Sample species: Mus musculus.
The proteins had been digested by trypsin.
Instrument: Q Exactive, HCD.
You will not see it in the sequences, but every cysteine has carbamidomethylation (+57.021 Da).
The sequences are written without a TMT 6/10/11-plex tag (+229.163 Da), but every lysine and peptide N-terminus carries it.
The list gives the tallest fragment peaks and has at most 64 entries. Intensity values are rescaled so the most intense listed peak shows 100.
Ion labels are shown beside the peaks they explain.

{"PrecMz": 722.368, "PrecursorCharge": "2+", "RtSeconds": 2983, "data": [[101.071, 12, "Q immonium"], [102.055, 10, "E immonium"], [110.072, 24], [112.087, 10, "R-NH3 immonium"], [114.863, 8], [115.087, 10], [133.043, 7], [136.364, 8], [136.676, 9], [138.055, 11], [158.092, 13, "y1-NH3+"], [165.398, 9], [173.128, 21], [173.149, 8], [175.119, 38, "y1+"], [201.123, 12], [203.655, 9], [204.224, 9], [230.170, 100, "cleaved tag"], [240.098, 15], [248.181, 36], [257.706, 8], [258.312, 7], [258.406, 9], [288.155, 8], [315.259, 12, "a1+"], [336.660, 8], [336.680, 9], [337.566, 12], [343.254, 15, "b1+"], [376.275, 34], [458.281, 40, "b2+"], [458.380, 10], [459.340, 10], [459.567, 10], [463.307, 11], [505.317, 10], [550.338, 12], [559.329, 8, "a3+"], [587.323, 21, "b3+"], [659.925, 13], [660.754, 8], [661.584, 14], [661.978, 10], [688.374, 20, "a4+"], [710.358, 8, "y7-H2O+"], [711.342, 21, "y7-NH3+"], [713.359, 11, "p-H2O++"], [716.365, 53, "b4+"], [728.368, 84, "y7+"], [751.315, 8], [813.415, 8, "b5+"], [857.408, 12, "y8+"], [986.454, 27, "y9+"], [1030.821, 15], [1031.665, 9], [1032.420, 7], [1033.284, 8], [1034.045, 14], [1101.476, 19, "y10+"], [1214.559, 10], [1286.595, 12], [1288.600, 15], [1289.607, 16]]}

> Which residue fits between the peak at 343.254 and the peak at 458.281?
The interval measures 115.027 and matches aspartate (D), residue mass 115.027.

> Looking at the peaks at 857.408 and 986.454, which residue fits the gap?
The separation is 129.046, consistent with glutamate (E) at residue mass 129.043.

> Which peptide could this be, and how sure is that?
LDEEPPGQSSR
How sure: very strong, 99%